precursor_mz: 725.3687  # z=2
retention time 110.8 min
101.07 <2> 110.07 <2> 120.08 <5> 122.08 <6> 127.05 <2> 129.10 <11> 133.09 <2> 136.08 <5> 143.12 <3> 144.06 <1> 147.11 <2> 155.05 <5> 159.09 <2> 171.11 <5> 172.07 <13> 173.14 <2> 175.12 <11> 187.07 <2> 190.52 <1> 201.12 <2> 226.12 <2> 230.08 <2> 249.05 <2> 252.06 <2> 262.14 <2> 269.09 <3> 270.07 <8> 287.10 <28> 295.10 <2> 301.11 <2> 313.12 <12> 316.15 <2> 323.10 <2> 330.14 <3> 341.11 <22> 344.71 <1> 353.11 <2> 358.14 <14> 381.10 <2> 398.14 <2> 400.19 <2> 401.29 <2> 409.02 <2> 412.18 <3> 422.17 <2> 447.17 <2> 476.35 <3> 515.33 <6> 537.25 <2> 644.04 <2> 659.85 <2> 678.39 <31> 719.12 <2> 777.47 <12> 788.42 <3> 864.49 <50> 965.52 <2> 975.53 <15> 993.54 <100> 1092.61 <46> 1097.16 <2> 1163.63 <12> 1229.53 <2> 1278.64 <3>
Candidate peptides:
1. GNDAVESVYNLLR, probability 0.99
PTMs: none
Elemental formula: C62H100N18O22
Calculated monoisotopic mass: 1448.7260 Da
Precursor error: -2.1 ppm
Cleavages seen: 10 of 12
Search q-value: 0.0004
Observed mass: 1448.723 Da
Stretches of unproven order: G1-N2
Matched peaks: 136.08 -> Imm-Y | 155.05 -> b2-17 | 171.11 -> internal AV | 172.07 -> b2 | 175.12 -> y1 | 187.07 -> internal DA | 230.08 -> internal ND | 269.09 -> b3-18 | 270.07 -> b3-17 | 287.10 -> b3 | 301.11 -> internal NDA | 316.15 -> internal VES | 330.14 -> a4 | 341.11 -> b4-17 | 358.14 -> b4 | 401.29 -> y3 | 515.33 -> y4 | 678.39 -> y5 | 777.47 -> y6 | 864.49 -> y7 | 975.53 -> y8-18 | 993.54 -> y8 | 1092.61 -> y9 | 1163.63 -> y10

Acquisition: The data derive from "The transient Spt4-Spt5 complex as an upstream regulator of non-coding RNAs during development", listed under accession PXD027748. Derived from Paramecium tetraurelia. The study examines the role of the Spt4-Spt5 elongation complex in germline non-coding transcription during meiosis in Paramecium tetraurelia. Cells expressing 3xFLAG-tagged Spt4mB or Spt5m, and control cells, were harvested at the start of the sexual cycle, and anti-FLAG pull-downs were analysed by mass spectrometry to identify interacting proteins. Sample conditions: material: whole-cell extract; time: beginning of sexual cycle (meiosis); medium: WGP medium, then starved; extract: anti-FLAG immunoprecipitate. The digestion used trypsin. Recorded on Q Exactive.